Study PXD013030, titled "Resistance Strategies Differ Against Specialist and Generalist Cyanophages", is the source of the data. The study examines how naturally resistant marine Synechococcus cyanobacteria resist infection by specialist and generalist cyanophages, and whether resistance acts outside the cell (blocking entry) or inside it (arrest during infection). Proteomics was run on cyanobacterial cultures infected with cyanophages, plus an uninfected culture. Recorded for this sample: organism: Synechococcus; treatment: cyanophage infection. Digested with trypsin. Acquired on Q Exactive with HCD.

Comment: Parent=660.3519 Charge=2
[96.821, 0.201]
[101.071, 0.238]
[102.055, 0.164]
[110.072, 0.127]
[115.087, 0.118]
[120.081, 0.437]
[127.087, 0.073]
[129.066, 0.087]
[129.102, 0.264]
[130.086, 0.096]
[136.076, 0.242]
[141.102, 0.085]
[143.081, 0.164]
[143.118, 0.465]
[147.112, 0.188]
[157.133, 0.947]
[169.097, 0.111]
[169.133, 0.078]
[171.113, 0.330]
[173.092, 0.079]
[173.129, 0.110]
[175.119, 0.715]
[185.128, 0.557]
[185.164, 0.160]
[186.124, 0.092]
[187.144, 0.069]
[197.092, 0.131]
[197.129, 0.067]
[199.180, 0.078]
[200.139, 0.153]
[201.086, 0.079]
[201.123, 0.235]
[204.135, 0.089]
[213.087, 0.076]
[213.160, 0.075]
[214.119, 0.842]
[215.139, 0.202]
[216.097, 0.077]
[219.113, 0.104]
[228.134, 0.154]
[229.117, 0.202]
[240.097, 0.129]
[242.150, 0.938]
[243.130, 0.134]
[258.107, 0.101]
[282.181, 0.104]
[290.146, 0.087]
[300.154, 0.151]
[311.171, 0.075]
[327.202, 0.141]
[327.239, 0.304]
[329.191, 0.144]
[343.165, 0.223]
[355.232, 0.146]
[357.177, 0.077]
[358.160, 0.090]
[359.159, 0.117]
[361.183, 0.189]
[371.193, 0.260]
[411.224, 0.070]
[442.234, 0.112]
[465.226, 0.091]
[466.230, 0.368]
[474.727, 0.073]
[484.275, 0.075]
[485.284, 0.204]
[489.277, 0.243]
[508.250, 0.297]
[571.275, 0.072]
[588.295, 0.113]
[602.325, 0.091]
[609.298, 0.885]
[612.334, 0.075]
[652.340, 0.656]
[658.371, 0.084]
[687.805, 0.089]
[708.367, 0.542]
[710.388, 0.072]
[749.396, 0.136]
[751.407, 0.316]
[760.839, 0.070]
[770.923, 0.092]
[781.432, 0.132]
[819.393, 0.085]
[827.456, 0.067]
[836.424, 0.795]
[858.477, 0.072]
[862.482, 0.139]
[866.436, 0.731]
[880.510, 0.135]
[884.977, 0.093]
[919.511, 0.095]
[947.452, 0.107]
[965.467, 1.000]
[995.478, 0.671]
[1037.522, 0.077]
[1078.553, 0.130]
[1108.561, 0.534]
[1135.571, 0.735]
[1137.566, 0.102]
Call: ALGLEQVTFADR
Certainty: 0.99
Competing matches: none
Monoisotopic mass: 1318.6881 Da; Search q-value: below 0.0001
Peak identities: {"101.071": "immonium Q", "102.055": "immonium E", "120.081": "immonium F", "157.133": "a2", "175.119": "y1", "185.128": "b2", "242.150": "b3", "290.146": "y2", "300.154": "int. GLE", "327.239": "a4", "355.232": "b4", "357.177": "int. EQV", "361.183": "y3", "371.193": "int. LEQ", "474.727": "y8-NH3++", "484.275": "b5", "508.250": "y4", "609.298": "y5", "612.334": "b6", "708.367": "y6", "819.393": "y7-NH3", "836.424": "y7", "947.452": "y8-H2O", "965.467": "y8", "1078.553": "y9", "1135.571": "y10"}